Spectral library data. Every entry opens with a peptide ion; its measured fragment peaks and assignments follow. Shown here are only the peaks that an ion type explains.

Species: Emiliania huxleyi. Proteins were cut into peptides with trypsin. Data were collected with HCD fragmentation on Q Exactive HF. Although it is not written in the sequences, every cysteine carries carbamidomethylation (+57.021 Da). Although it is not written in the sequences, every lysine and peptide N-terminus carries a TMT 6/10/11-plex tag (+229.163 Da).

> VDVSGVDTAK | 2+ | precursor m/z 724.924
230.170 : 100% (tag ion)
301.244 : 13% (a1)
329.239 : 11% (b1)
359.250 : 1% (y1-NH3)
376.276 : 20% (y1)
429.303 : 7% (y2-H2O)
444.266 : 35% (b2)
447.313 : 7% (y2)
515.340 : 2% (a3)
543.334 : 4% (b3)
548.361 : 15% (y3)
630.366 : 3% (b4)
663.387 : 3% (y4)
687.389 : 4% (b5)
786.457 : 1% (b6)
819.478 : 2% (y6)
901.483 : 7% (b7)
906.509 : 4% (y7)
1005.576 : 2% (y8)
Est. probability: 99%

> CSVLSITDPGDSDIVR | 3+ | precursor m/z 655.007
158.093 : 7% (y1-NH3)
175.119 : 32% (y1)
230.171 : 100% (tag ion)
270.109 : 7% (internal-DPG)
387.272 : 19% (y3)
390.201 : 11% (b1)
429.720 : 6% (y8++)
459.223 : 7% (b2-H2O)
477.233 : 23% (b2)
548.307 : 9% (a3)
558.291 : 6% (b3-H2O)
576.302 : 34% (b3)
589.331 : 17% (y5)
689.386 : 15% (b4)
704.359 : 5% (y6)
758.407 : 18% (b5-H2O)
761.379 : 11% (y7)
776.418 : 11% (b5)
858.432 : 15% (y8)
Est. probability: 99%

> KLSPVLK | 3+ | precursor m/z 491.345
229.167 : 4% (y4+++)
230.171 : 100% (tag ion)
294.218 : 24% (b1++)
350.760 : 14% (b2++)
359.250 : 3% (y1-NH3)
376.276 : 66% (y1)
385.271 : 6% (b3-H2O++)
394.276 : 23% (b3++)
489.360 : 22% (y2)
587.428 : 7% (b1)
588.429 : 15% (y3)
685.482 : 13% (y4)
772.513 : 4% (y5)
885.599 : 3% (y6)
Est. probability: 99%

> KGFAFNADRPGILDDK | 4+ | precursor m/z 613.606
120.081 : 18% (F immonium)
230.171 : 100% (tag ion)
268.166 : 5% (internal-PGI)
294.218 : 4% (b1++)
322.729 : 7% (b2++)
376.276 : 55% (y1)
396.263 : 14% (b3++)
431.782 : 12% (b4++)
489.282 : 4% (b9+++)
491.303 : 19% (y2)
505.316 : 6% (b5++)
562.338 : 14% (b6++)
571.840 : 6% (y8++)
606.330 : 10% (y3)
654.372 : 6% (b14+++)
655.369 : 15% (b8++)
692.715 : 3% (b15+++)
719.415 : 5% (y4)
724.907 : 6% (b9-NH3++)
986.575 : 6% (y7)
Est. probability: 99%

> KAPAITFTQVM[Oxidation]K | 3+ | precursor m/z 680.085
101.071 : 3% (Q immonium)
120.081 : 15% (F immonium)
230.171 : 100% (tag ion)
294.218 : 5% (b1++)
329.736 : 11% (b2++)
376.276 : 39% (y1)
378.263 : 5% (b3++)
413.781 : 39% (b4++)
459.313 : 32% (y2-CH4SO)
470.324 : 24% (b5++)
511.842 : 16% (b6-H2O++)
520.848 : 23% (b6++)
523.312 : 5% (y2)
558.382 : 17% (y3-CH4SO)
585.378 : 3% (b7-H2O++)
587.429 : 11% (b1)
594.382 : 7% (b7++)
635.900 : 5% (b8-H2O++)
644.906 : 4% (b8++)
658.465 : 6% (b2)
686.440 : 4% (y4-CH4SO)
787.487 : 5% (y5-CH4SO)
826.555 : 5% (b4)
939.639 : 4% (b5)
Est. probability: 99%

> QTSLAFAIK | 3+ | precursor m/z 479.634
120.081 : 100% (F immonium)
191.118 : 14% (internal-AF-CO)
219.113 : 6% (internal-AF)
230.170 : 65% (tag ion)
330.234 : 3% (a1)
358.229 : 10% (b1)
359.249 : 3% (y1-NH3)
376.276 : 80% (y1)
441.266 : 2% (b2-H2O)
459.276 : 5% (b2)
489.360 : 35% (y2)
518.315 : 2% (a3)
528.298 : 14% (b3-H2O)
546.309 : 20% (b3)
560.397 : 17% (y3)
631.398 : 6% (a4)
641.383 : 6% (b4-H2O)
659.393 : 20% (b4)
707.464 : 2% (y4)
730.430 : 15% (b5)
877.498 : 2% (b6)
Est. probability: 99%